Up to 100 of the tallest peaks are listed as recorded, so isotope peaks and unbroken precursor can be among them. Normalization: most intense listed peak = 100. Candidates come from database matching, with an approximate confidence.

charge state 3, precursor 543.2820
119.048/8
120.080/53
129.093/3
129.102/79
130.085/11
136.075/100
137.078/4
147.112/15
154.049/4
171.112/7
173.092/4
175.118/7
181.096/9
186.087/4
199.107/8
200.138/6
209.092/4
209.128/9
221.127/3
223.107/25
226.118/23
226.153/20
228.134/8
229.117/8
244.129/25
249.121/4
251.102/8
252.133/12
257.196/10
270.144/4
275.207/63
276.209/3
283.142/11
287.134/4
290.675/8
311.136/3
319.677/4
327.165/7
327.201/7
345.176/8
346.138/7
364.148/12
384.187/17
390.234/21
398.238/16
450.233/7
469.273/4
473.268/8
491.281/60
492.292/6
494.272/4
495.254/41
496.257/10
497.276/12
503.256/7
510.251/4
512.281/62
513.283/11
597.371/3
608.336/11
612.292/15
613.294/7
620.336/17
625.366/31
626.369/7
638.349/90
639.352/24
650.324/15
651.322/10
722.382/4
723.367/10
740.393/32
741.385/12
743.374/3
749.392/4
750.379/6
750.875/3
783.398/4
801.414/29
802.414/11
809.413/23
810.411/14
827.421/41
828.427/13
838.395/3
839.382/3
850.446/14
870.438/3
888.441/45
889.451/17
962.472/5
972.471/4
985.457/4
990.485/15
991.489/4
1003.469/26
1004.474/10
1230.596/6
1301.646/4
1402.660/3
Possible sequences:
1. KPTANLDSYFTDKK [99%]
Modifications: none
Error: -0.7 ppm
Intensity explained: 89%
Bond coverage: 13 of 13
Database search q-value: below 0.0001
Observed mass: 1626.824 Da
Annotated peaks: 147.112 -> y1, 275.207 -> y2, 390.234 -> y3, 491.281 -> y4, 638.349 -> y5, 319.677 -> y5(2+), 801.414 -> y6, 888.441 -> y7, 1003.469 -> y8, 1230.596 -> y10, 1301.646 -> y11, 750.379 -> y13(2+), 226.153 -> b2, 327.201 -> b3, 398.238 -> b4, 512.281 -> b5, 625.366 -> b6, 740.393 -> b7, 827.421 -> b8, 990.485 -> b9, 129.102 -> y1-H2O, 130.085 -> y1-NH3, 257.196 -> y2-H2O, 473.268 -> y4-H2O, 620.336 -> y5-H2O, 783.398 -> y6-H2O, 870.438 -> y7-H2O, 985.457 -> y8-H2O, 209.128 -> b2-NH3, 494.272 -> b5-H2O, 495.254 -> b5-NH3, 608.336 -> b6-NH3, 722.382 -> b7-H2O, 723.367 -> b7-NH3, 809.413 -> b8-H2O, 972.471 -> b9-H2O, 597.371 -> a6, 171.112 -> PT-CO internal, 173.092 -> TA internal, 181.096 -> PT-H2O internal, 186.087 -> AN internal, 199.107 -> PT internal, 200.138 -> NL-CO internal, 221.127 -> FT-CO internal, 223.107 -> SY-CO internal, 228.134 -> NL internal, 229.117 -> LD internal, 244.129 -> DK internal, 249.121 -> FT internal, 251.102 -> SY internal, 252.133 -> PTA-H2O internal, 270.144 -> PTA internal, 283.142 -> YF-CO internal, 287.134 -> TAN internal, 311.136 -> YF internal, 327.165 -> TDK-H2O internal, 345.176 -> TDK internal, 346.138 -> FTD-H2O internal, 364.148 -> FTD internal, 384.187 -> PTAN internal, 612.292 -> PTANLD internal, 120.080 -> imm F, 136.075 -> imm Y, 137.078 -> imm Y M+1, 276.209 -> y2 M+1, 496.257 -> b5-NH3 M+1, 513.283 -> b5 M+1, 613.294 -> PTANLD internal M+1, 626.369 -> b6 M+1, 639.352 -> y5 M+1, 750.875 -> y13(2+) M+1, 802.414 -> y6 M+1, 810.411 -> b8-H2O M+1, 828.427 -> b8 M+1, 889.451 -> y7 M+1, 991.489 -> b9 M+1, 1004.474 -> y8 M+1

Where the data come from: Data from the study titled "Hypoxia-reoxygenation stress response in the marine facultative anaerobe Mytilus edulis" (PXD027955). Organism(s): Mytilus edulis. The sample: material: digestive gland mitochondria; extract: phosphoprotein enrichment; treatment: normoxic control. Protease: trypsin. MS used: Q Exactive.